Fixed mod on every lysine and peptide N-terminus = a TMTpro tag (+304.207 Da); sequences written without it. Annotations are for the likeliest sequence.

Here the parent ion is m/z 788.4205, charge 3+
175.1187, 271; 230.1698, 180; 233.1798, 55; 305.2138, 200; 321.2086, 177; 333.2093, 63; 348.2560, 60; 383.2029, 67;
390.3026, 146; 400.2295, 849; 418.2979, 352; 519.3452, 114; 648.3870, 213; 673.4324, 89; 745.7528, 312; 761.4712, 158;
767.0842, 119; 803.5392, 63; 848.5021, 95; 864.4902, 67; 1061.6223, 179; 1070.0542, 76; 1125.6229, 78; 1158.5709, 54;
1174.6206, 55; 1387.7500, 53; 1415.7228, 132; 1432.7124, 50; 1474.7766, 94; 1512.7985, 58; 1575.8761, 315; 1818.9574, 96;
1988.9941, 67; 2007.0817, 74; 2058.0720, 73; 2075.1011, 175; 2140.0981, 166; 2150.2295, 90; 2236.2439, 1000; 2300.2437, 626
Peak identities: 175.1187 y1 +R, 1125.6229 y6, 418.2979 b1 +L, 519.3452 b2 +T, 648.3870 b3 +E, 761.4712 b4 +L, 848.5021 b5 +S, 803.5392 y4-CH4SO, 1061.6223 y6-CH4SO, 1174.6206 b8-CH4SO, 1432.7124 b10-CH4SO, 390.3026 a1, 767.0842 p-CH4SO+++, 305.2138 intact tag
Putative peptide: LTELSM[+15.9949]QDEELM[+15.9949]KR [secure]
Modified residues: oxidation on M6 and oxidation on M12
Share of listed intensity explained: 29%
Cleavages seen: 7 of 13
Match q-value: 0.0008
Protein: Mitochondrial import inner membrane translocase subunit Tim10 (Timm10, P62073)
Observed mass: 2362.240 Da
Order not fixed by the main ion series: M6-D8, E9-K13

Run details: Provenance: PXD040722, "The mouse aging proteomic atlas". The sample comes from Mus musculus. Experimental condition: strain: C57BL/6J; genotype: wild type; mixed in run: ages 6, 15, 24 and 30 months. The peptides come from proteins digested with trypsin. Instrument: Orbitrap Fusion Lumos.